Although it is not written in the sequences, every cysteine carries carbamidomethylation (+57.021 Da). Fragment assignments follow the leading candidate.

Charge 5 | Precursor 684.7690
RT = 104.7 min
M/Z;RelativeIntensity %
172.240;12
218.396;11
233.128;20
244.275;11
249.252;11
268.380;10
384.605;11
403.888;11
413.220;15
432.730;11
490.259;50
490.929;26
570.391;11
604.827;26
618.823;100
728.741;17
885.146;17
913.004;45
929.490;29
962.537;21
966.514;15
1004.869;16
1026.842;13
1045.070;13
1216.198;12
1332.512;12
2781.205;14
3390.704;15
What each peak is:
ion	m/z
y15²⁺	913.004
y16²⁺ +V	962.537
y18³⁺ +PY	728.741
b8	929.490
b11²⁺ +LGH	618.823
b23³⁺	885.146
b25³⁺ +ML	966.514
Leading candidate: TNVRACRALGHPYVVQLGRIYLDMLNVYK [tentative, 60%]

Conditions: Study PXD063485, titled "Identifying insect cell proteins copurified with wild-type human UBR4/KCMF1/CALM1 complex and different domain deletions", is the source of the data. The sample analysed here came from Trichoplusia ni. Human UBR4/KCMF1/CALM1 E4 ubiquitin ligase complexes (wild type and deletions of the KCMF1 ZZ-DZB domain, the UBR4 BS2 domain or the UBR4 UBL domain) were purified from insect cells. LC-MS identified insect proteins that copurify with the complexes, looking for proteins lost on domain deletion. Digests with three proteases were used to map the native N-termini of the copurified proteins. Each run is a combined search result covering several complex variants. Experimental condition: strain: High Five cells; material: purified recombinant human UBR4/KCMF1/CALM1 complex with copurified insect proteins; extract: HisTrap affinity and size-exclusion purification. Enzyme used for proteolysis: trypsin. Mass spectrometer Orbitrap Exploris 480, fragmentation HCD.